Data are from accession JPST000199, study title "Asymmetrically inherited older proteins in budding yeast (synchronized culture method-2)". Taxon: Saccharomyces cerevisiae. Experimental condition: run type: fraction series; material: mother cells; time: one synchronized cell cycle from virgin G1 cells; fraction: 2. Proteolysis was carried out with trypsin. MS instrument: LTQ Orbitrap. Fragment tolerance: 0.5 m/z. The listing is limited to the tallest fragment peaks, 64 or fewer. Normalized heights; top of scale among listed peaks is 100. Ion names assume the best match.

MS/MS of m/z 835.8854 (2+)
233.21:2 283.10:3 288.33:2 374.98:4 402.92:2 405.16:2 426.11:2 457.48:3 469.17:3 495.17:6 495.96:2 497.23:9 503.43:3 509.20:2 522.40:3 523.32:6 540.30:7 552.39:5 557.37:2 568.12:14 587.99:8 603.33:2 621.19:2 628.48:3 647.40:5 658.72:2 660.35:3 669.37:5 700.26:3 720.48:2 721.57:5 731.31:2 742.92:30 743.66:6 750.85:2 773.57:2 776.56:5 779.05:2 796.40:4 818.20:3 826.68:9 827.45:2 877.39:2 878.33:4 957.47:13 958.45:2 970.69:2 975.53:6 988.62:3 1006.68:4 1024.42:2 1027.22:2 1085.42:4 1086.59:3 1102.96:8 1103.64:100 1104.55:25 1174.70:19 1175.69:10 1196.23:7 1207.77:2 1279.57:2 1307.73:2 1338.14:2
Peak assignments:
- 1103.64: y10
- 552.39: y10(2+)
- 1174.70: y11 +A
- 587.99: y11(2+)
- 669.37: y12(2+) +Y
- 742.92: y13(2+) +F
- 497.23: b4
- 568.12: b5 +A
- 1024.42: b9
- 457.48: y4-H2O
- 988.62: y9-H2O
- 469.17: a4
- 540.30: a5
- 826.68: precursor-H2O(2+)
- 1104.55: y10 13C
- 1175.69: y11 13C
Peptide candidates:
  ADFYAPETEGDEAKK (confident, 99%)
Error: +5.4 ppm; Explained intensity: 61%; Source protein: ATP-dependent RNA helicase DRS1 (DRS1, P32892); Location: 213-227; Species: Saccharomyces cerevisiae